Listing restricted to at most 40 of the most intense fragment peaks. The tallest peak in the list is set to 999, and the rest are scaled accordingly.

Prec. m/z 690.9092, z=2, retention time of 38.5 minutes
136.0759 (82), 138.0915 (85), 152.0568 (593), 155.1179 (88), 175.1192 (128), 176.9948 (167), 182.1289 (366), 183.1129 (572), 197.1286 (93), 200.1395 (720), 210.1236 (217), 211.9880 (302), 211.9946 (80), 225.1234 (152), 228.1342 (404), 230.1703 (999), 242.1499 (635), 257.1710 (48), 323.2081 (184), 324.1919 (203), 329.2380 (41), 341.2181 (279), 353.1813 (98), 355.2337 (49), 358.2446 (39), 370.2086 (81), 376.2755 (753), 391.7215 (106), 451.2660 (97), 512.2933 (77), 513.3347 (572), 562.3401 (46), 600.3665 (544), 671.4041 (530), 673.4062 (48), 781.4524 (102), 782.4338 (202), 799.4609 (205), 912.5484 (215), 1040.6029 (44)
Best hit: QVLQLQASHK(+229.16) - 99%
Modifications: a TMT 6/10/11-plex tag on K10
Calculated monoisotopic mass: 1379.8088 Da
Precursor error: -3.6 ppm
Order not shown by the fragments: Q1-V2
Matched peaks:
y1	376.2755
y2	513.3347
y3	600.3665
y4	671.4041
y5	799.4609
y6	912.5484
y7	1040.6029
b2	228.1342
b3	341.2181
b7	781.4524
y5-NH3	782.4338
y5-NH3^2	391.7215
y7-NH3^2	512.2933
b2-H2O	210.1236
b3-H2O	323.2081
b3-NH3	324.1919
b4-H2O	451.2660
a2	200.1395
int(LQ)	242.1499
int(LQL)	355.2337
int(QLQ)	370.2086
tag ion	230.1703

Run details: The analysed material came from Mus musculus. Recorded for this sample: material: liver. Peptides were produced with trypsin as the protease. The instrument in this experiment was Q Exactive HF.